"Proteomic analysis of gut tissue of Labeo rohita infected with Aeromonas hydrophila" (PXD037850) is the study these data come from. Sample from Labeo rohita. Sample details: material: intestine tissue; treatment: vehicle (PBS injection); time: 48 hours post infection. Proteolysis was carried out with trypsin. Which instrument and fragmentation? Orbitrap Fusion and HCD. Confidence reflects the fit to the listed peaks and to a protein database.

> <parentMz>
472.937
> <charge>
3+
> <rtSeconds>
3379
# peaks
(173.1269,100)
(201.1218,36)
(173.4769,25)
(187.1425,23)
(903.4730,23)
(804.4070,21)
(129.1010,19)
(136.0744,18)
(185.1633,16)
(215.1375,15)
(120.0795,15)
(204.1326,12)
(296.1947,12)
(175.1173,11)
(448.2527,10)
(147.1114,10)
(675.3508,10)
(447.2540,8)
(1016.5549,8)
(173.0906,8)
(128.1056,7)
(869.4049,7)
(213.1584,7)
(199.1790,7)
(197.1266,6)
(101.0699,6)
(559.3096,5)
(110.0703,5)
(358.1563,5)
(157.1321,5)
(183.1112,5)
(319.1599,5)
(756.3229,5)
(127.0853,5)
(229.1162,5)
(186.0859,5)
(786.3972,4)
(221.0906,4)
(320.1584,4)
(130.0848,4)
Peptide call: TVVTIVEEVKDGK
Reliability: firm
Lower-ranked matches: none
Backbone bonds with an ion: 9 of 12 | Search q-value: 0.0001 | Species: Labeo rohita | Precursor neutral mass: 1415.789 Da
Assignments:
147.1114  y1+
204.1326  y2+
319.1599  y3+
447.2540  y4+
804.4070  y7+
903.4730  y8+
1016.5549  y9+
559.3096  y10++
201.1218  b2+
129.1010  y1-H2O+
130.0848  y1-NH3+
786.3972  y7-H2O+
183.1112  b2-H2O+
173.1269  a2+
185.1633  internal IV-CO
187.1425  internal TI-CO
197.1266  internal TI-H2O
213.1584  internal IV
215.1375  internal TI
229.1162  internal VE
358.1563  internal VEE